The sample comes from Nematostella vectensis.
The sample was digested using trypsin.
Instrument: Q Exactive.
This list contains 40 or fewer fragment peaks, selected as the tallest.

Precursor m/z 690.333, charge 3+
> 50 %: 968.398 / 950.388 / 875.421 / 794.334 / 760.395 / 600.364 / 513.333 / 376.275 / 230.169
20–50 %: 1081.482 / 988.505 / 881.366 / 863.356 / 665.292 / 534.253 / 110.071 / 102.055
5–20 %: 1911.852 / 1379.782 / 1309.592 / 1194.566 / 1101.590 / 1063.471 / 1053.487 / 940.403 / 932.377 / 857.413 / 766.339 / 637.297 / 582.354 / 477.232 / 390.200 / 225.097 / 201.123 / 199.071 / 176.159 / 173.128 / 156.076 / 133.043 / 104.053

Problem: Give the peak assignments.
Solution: 376.28 [y(1)] | 513.33 [y(2)] | 600.36 [y(3)] | 760.40 [y(4)] | 875.42 [y(5)] | 988.51 [y(6)] | 1101.59 [y(7)] | 390.20 [b(1)] | 477.23 [b(2)] | 534.25 [b(3)] | 665.29 [b(4)] | 794.33 [b(5)] | 881.37 [b(6)] | 968.40 [b(7)] | 1081.48 [b(8)] | 1194.57 [b(9)] | 1309.59 [b(10)] | 582.35 [y(3)-H2O] | 857.41 [y(5)-H2O] | 863.36 [b(6)-H2O] | 950.39 [b(7)-H2O] | 1063.47 [b(8)-H2O] | 637.30 [a(4)] | 766.34 [a(5)] | 940.40 [a(7)] | 1053.49 [a(8)] | 173.13 [internal SL-CO] | 201.12 [internal SL] | 225.10 [internal SH] | 102.06 [immonium E] | 104.05 [immonium M] | 110.07 [immonium H] | 133.04 [immonium C(cam)] | 230.17 [cleaved tag]

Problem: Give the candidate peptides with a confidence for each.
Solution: (tmt)-C(cam)SGMESSLLDC(cam)SHK(tmt) (prob. 99%)

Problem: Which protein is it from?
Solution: Deleted in malignant brain tumors 1 protein-like (NEMVEDRAFT_v1g199744, A7RNK2), residues 1044 to 1057.